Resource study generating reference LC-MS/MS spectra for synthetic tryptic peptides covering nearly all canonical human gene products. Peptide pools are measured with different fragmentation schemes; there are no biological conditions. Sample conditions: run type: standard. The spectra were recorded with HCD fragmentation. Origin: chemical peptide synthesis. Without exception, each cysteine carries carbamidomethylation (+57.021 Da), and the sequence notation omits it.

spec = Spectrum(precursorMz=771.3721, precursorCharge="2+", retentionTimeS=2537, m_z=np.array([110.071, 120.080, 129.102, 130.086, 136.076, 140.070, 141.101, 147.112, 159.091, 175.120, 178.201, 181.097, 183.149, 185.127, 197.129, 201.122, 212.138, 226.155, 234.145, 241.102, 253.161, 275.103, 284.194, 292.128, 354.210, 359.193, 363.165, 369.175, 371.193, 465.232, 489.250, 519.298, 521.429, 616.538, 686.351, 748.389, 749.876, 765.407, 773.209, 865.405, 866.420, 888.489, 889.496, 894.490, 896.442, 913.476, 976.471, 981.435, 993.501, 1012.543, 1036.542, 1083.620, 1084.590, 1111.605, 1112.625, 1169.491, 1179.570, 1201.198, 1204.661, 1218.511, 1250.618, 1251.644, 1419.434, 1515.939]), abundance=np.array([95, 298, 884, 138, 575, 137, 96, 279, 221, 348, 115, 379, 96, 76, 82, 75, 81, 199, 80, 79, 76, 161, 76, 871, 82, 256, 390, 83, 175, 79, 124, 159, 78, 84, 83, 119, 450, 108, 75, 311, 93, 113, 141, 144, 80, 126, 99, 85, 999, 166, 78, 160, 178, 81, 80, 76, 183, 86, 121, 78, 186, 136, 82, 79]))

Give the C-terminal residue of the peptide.
Lysine [K].

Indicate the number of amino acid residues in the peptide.
Number of residues: 12.

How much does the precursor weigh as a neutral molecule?
It comes to 1540.730 Da, via (m/z − 1.00728) × 2.

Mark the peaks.
120.080 = F immonium, 129.102 = y1-H2O, 130.086 = y1-NH3, 136.076 = Y immonium, 147.112 = y1, 159.091 = W immonium, 234.145 = y2, 275.103 = b2-NH3, 292.128 = b2, 363.165 = b3, 748.389 = y6-NH3, 765.407 = y6, 896.442 = y7, 976.471 = y8-NH3, 993.501 = y8, 1179.570 = y9, 1250.618 = y10

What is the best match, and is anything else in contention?
1) YQAWPMPRMFSK [secure]

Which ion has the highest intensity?
m/z 993.501 is due to y8, that is, the last 8 residues (PMPRMFSK), charge 1+.

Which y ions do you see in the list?
y1, y2, y6, y7, y8, y9 and y10.

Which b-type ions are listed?
b2 and b3.